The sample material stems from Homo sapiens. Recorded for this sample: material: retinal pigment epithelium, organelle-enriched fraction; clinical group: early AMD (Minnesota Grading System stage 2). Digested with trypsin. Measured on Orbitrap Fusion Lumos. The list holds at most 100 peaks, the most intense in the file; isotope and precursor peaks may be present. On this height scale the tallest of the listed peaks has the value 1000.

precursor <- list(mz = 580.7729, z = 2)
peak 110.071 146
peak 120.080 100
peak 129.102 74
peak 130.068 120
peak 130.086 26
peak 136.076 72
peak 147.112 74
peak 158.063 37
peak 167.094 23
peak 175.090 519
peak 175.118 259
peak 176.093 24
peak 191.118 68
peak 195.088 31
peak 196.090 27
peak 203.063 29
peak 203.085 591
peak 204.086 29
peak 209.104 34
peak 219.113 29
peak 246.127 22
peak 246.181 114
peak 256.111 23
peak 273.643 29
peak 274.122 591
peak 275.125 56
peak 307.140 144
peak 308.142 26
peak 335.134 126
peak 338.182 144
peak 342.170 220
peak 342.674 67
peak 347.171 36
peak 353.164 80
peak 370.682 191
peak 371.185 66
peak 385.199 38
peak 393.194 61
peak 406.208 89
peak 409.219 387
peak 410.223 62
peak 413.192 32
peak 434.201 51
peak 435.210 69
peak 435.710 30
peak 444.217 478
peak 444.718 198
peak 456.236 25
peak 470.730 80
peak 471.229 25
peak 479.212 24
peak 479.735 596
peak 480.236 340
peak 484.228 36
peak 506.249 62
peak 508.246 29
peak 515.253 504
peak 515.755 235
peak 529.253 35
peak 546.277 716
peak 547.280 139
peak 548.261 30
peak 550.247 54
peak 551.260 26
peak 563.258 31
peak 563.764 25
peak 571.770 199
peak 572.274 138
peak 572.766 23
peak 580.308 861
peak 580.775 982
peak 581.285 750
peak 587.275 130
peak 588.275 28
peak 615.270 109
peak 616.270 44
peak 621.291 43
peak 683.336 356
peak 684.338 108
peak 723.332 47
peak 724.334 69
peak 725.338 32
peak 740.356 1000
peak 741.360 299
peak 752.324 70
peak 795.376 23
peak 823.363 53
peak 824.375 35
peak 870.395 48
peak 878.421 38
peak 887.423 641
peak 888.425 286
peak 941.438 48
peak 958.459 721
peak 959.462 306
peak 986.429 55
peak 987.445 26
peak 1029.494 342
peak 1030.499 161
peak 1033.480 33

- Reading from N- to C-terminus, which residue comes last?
  That is arginine (R).

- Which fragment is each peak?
  immonium H at 110.071; immonium F at 120.080; immonium Y at 136.076; internal GH-CO at 167.094; a(2) at 175.090; y(1) at 175.118; a(2) isotope at 176.093; internal AF-CO at 191.118; internal GH at 195.088; b(2) at 203.085; b(2) isotope at 204.086; internal HA at 209.104; internal AF at 219.113; a(3) at 246.127; b(3)-H2O at 256.111; b(3) at 274.122; internal HH at 275.125; y(2) at 338.182; y(5)++ at 342.170; y(5)++ isotope at 342.674; internal AAFG at 347.171; y(6)++ at 370.682; y(6)++ isotope at 371.185; y(3) at 409.219; y(3) isotope at 410.223; internal AFGH at 413.192; y(7)++ at 444.217; y(7)++ isotope at 444.718; internal FGHH at 479.212; y(8)++ at 479.735; y(8)++ isotope at 480.236; y(9)++ at 515.253; y(9)++ isotope at 515.755; y(4)-NH3 at 529.253; y(4) at 546.277; y(4) isotope at 547.280; precursor-H2O++ at 571.770; precursor-H2O++ isotope at 572.274; precursor++ at 580.775; a(6) at 587.275; a(6) isotope at 588.275; b(6) at 615.270; b(6) isotope at 616.270; y(5) at 683.336; y(5) isotope at 684.338; y(6)-NH3 at 723.332; a(7) at 724.334; a(7) isotope at 725.338; y(6) at 740.356; y(6) isotope at 741.360; b(7) at 752.324; a(8) at 795.376; b(8) at 823.363; y(7)-NH3 at 870.395; y(7) at 887.423; y(7) isotope at 888.425; y(8)-NH3 at 941.438; y(8) at 958.459; y(8) isotope at 959.462; b(9) at 986.429; y(9) at 1029.494; y(9) isotope at 1030.499

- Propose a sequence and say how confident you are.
  MAAFGHHAYR
Posterior probability: 0.99
Could also be: none close

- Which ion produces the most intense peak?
  m/z 740.356 = y(6); the last 6 residues (GHHAYR), charge 1+.

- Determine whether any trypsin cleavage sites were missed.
  It has none.

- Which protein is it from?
  Long-chain fatty acid transport protein 1 (SLC27A1, Q6PCB7), residues 269 to 278.